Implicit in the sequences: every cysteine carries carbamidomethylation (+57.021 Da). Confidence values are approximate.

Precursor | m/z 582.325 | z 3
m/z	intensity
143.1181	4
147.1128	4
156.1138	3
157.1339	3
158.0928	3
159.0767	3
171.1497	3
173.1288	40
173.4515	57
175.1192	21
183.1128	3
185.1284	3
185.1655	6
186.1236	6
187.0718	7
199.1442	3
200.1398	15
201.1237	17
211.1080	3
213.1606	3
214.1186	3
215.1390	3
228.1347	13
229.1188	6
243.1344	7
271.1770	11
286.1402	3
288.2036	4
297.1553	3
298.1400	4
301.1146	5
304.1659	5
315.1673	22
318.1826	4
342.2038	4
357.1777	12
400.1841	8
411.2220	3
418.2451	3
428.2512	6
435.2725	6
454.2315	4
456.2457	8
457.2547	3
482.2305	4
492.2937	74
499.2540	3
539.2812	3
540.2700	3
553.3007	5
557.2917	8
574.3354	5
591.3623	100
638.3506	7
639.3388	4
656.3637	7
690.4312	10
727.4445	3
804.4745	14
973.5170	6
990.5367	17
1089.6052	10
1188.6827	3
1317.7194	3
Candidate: SLNIEVVGENVVGFLR (0.99)
Modifications: none
Formula: C78H129N21O24
Calculated monoisotopic mass: 1743.9519 Da
Bonds covered: 13 of 15
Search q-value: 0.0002
Protein: Autotransporter beta-domain protein (HMPREF0397_0697, D5RBW2)
Location: 624-639
Peak annotations: [(158.0928, "y1-NH3"), (159.0767, "internal GE-CO"), (171.1497, "internal VV-CO"), (173.1288, "a2"), (175.1192, "y1"), (183.1128, "b2-H2O"), (186.1236, "internal NV-CO"), (187.0718, "internal GE"), (199.1442, "internal VV"), (200.1398, "internal LN-CO"), (201.1237, "b2"), (211.1080, "internal EV-H2O"), (214.1186, "internal NV"), (215.1390, "internal IE-CO"), (228.1347, "internal LN"), (229.1188, "internal EV"), (243.1344, "internal IE"), (271.1770, "y2-NH3"), (286.1402, "internal VGE"), (288.2036, "y2"), (297.1553, "b3-H2O"), (298.1400, "b3-NH3"), (301.1146, "internal GEN"), (304.1659, "internal VGF"), (315.1673, "b3"), (318.1826, "internal GFL"), (342.2038, "internal IEV"), (357.1777, "internal NIE"), (400.1841, "internal VGEN"), (411.2220, "b4-NH3"), (418.2451, "y3-NH3"), (428.2512, "b4"), (435.2725, "y3"), (456.2457, "internal NIEV"), (492.2937, "y4"), (539.2812, "b5-H2O"), (540.2700, "b5-NH3"), (557.2917, "b5"), (574.3354, "y5-NH3"), (591.3623, "y5"), (638.3506, "b6-H2O"), (639.3388, "b6-NH3"), (656.3637, "b6"), (690.4312, "y6"), (804.4745, "y7"), (973.5170, "y9-NH3"), (990.5367, "y9"), (1089.6052, "y10"), (1188.6827, "y11"), (1317.7194, "y12")]

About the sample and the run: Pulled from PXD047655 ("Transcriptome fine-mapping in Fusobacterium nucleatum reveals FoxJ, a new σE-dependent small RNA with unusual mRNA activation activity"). Source organism: Fusobacterium nucleatum subsp. nucleatum ATCC 23726. Recorded for this sample: strain: ATCC 23726; material: cells; genome: NZ_CP028109.1. Enzymatic digestion was performed using trypsin. Measured on Orbitrap Fusion (HCD).